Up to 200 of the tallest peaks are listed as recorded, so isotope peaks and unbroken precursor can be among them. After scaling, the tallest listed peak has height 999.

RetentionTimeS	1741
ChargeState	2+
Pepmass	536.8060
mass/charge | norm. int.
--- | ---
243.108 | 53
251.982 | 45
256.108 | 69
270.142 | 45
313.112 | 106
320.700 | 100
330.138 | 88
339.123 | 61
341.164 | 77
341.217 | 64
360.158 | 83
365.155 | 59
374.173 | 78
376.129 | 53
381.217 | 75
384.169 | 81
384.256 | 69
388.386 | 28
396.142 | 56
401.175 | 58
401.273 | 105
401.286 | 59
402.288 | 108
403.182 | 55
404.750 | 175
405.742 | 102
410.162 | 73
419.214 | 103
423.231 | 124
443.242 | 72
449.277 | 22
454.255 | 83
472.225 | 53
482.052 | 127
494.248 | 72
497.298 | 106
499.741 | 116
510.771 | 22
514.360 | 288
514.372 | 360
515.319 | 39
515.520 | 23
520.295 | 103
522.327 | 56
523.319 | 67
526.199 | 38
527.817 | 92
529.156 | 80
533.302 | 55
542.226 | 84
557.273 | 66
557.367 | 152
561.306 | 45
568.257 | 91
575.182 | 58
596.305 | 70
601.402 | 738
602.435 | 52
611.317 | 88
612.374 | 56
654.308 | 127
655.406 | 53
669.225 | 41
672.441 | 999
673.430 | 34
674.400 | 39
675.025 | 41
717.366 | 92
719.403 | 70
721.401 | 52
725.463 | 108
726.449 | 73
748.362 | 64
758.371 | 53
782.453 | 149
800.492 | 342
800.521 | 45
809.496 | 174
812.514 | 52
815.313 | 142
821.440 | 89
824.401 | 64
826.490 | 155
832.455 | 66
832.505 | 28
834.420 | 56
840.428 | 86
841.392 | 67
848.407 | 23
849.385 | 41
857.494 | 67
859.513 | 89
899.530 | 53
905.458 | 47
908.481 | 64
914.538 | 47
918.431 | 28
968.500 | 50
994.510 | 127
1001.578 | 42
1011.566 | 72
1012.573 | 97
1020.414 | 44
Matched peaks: [(401.286, "y3 +LLR"), (514.372, "y4 +L"), (601.402, "y5 +S"), (672.441, "y6 +A"), (800.492, "y7 +Q"), (914.538, "y8 +N"), (1001.578, "y9 +S"), (401.175, "b4"), (384.256, "y3-NH3"), (655.406, "y6-NH3"), (542.226, "b6-NH3"), (654.308, "b7-H2O"), (330.138, "SNQ internal")]
Assignment: ASNQASLLLR 99%
Chemical formula: C45H81N15O15; Calculated mass: 1071.6037 Da; Bond coverage: 7 of 9; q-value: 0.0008; From protein: Lipoprotein (CCNA_00169, A0A0H3C5B8); Species: Caulobacter vibrioides; Cleavage: one end was not made by the enzyme; Residues the ladder does not order: L8-R10

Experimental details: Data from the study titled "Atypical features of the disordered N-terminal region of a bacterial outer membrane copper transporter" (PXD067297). The sample material stems from Caulobacter vibrioides NA1000. Sample conditions: strain: NA1000; medium: PYE. Peptides were produced with trypsin as the protease. The mass spectrometer used for acquisition was timsTOF Pro.